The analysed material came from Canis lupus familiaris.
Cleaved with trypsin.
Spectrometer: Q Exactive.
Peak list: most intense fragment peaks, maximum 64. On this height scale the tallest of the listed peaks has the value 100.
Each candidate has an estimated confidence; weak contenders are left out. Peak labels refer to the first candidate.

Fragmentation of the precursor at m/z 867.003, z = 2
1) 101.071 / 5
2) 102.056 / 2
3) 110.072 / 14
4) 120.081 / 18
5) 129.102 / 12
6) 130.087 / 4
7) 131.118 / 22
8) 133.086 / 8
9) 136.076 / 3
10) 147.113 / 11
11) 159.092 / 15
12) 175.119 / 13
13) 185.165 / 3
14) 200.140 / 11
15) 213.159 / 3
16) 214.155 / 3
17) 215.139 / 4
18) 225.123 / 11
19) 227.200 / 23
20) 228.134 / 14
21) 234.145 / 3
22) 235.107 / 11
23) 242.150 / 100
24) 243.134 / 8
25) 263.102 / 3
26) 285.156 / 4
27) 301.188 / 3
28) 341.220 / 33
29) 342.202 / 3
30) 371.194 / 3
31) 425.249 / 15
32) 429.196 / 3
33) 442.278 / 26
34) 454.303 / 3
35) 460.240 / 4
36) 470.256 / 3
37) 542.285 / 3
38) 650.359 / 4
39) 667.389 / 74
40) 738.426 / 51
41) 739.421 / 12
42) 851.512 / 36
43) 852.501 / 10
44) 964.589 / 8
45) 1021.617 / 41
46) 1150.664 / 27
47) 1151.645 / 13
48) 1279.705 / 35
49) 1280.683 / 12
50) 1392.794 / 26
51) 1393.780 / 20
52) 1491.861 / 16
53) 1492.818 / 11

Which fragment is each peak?
ion	m/z
y1 +R	175.12
y4 +PGL	442.28
y6 +PQ	667.39
y7 +A	738.43
y8 +L	851.51
y9 +L	964.59
y10 +G	1021.62
y11 +E	1150.66
y12 +E	1279.71
y13 +L	1392.79
y14 +V	1491.86
b2 +LQ	242.15
b3 +V	341.22
b4 +L	454.30
y4-17	425.25
y6-17	650.36
b2-17	225.12
a2	214.16
VL-28 internal	185.17
QV-28 internal	200.14
VL internal	213.16
LE-28 internal	215.14
QV internal	228.13
LE internal	243.13
VLE internal	342.20
LEEG internal	429.20
imm(Q)	101.07
imm(E)	102.06

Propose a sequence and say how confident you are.
LQVLEEGLLAPQPGLR - 99%

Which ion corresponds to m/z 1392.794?
The ion observed at m/z 1392.794 is y13. It represents the last 13 residues (LEEGLLAPQPGLR), charge 1+.